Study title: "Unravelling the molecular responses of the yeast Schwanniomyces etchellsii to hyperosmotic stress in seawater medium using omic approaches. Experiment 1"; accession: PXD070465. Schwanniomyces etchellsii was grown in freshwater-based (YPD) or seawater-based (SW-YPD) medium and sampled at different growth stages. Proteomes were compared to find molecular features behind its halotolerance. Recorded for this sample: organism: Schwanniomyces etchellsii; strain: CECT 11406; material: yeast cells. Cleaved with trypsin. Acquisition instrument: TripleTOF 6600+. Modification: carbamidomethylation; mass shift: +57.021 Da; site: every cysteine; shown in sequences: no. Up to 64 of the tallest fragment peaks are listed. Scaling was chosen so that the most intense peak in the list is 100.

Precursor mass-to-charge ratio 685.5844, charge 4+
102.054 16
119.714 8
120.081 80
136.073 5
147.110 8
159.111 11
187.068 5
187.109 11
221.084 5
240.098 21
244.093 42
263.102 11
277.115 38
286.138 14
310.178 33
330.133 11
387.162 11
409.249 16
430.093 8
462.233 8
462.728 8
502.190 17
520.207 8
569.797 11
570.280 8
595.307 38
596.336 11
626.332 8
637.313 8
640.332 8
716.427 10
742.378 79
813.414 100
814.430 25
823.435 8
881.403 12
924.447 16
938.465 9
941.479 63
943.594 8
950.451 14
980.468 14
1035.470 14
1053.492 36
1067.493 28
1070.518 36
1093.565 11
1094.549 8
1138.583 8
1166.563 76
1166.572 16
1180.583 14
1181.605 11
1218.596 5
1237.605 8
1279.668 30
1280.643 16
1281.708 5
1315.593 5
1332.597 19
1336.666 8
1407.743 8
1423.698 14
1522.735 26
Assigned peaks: 310.178 y2 +YK | 409.249 y3 +V | 595.307 y5 +GE | 742.378 y6 +F | 813.414 y7 +A | 941.479 y8 +Q | 1070.518 y9 +E | 1332.597 y11 +DF | 187.109 b2 +VS | 823.435 b8 | 938.465 b9 +D | 1053.492 b10 +D | 1166.572 b11 +L | 1279.668 b12 +I | 640.332 b12++ | 1522.735 b14 +QD | 924.447 y8-NH3 | 462.233 y8-H2O++ | 462.728 y8-NH3++ | 1315.593 y11-NH3 | 950.451 y16-NH3++ | 1035.470 b10-H2O | 159.111 a2 | 1138.583 a11 | 244.093 int. QD | 263.102 int. DF | 286.138 int. GEV | 520.207 int. QDFE | 102.054 Imm-E | 120.081 Imm-F
Sequences that fit: {"VSVGTEHIDDLIQDFEQAFGEVYK": "secure"}
Modifications: none; Theoretical neutral mass: 2738.3075 Da; Explained intensity: 63%; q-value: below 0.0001; Precursor neutral mass: 2738.308 Da